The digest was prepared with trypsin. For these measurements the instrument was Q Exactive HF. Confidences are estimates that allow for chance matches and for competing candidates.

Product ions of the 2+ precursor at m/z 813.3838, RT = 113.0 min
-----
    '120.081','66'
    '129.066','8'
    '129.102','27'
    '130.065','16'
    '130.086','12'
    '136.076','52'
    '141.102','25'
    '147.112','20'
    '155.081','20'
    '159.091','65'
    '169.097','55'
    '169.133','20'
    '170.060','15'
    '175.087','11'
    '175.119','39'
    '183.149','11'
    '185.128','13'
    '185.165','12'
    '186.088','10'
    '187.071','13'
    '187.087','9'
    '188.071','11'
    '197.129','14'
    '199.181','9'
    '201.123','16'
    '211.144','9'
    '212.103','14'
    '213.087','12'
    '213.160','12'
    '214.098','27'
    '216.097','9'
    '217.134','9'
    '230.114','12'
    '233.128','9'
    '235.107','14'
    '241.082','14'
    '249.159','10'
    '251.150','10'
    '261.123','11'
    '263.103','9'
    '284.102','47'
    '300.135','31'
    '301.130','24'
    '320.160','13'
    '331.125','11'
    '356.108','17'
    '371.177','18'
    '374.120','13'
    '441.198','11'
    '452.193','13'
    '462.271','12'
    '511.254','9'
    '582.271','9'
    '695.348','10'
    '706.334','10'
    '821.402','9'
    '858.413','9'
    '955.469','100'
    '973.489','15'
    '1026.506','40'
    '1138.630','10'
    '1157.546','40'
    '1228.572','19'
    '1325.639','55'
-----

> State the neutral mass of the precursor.
In daltons, 1624.753, from (m/z − 1.00728) × 2.

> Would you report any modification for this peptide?
No, there is none to report.

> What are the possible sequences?
WNPAMAPYIFMER (0.99)

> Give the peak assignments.
y1	175.119
y4	582.271
y5	695.348
y6	858.413
y7	955.469
y8	1026.506
y9	1157.546
y10	1228.572
y11	1325.639
b2	301.130
b2-NH3	284.102
b4-NH3	452.193
internal-PA-CO	141.102
internal-PA	169.097
internal-NP	212.103
internal-PY-CO	233.128
internal-PY	261.123
internal-PAM	300.135
internal-PAMA	371.177
imm. F	120.081
imm. Y	136.076
imm. W	159.091

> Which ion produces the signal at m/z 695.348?
The peak at m/z 695.348 is the ion y5, which here means the last 5 residues (IFMER), charge 1+.

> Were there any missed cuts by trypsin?
There are none.